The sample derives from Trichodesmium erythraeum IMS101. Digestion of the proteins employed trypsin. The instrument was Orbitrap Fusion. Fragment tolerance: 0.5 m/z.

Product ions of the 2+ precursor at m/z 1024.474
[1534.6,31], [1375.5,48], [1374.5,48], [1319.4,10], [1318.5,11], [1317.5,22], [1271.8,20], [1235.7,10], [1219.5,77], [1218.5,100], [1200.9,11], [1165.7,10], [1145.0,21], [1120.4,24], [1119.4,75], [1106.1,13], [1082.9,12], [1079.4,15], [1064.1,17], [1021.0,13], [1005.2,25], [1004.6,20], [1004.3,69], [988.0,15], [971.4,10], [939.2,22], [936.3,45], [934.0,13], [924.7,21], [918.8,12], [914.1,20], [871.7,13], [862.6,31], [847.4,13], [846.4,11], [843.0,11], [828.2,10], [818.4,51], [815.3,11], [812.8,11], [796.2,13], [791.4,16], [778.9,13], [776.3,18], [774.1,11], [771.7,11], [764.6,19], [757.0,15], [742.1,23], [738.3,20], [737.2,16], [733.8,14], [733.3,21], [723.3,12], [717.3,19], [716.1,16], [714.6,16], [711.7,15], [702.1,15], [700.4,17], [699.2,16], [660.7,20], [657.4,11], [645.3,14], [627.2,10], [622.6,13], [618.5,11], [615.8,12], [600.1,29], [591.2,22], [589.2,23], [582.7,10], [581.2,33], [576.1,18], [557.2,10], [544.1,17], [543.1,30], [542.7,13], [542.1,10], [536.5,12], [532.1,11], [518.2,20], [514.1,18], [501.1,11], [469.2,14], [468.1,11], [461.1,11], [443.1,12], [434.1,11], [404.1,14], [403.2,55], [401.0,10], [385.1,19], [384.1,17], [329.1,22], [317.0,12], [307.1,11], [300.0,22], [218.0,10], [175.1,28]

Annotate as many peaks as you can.
y1 at 175.1; y3 at 403.2; y4 at 518.2; y5 at 589.2; y6 at 717.3; y7 at 818.4; y9 at 1004.3; y10 at 1119.4; y11 at 1218.5; y12 at 1317.5; y13 at 1374.5; y14 at 1534.6; b5 at 514.1; y3-H2O at 385.1; y6-H2O at 699.2; y3 isotope at 404.1; y10 isotope at 1120.4; y11 isotope at 1219.5; y12 isotope at 1318.5; y13 isotope at 1375.5

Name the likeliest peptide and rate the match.
LTGNQC(cam)GVVDGETQADLDR
Posterior probability: 99%
Competing matches: -

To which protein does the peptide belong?
Type III effector Hrp-dependent outers (Tery_1764, Q114Q0), residues 197 to 215.

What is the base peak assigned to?
At m/z 1218.5 the ion is y11, which denotes the last 11 residues (VDGETQADLDR), charge 1+.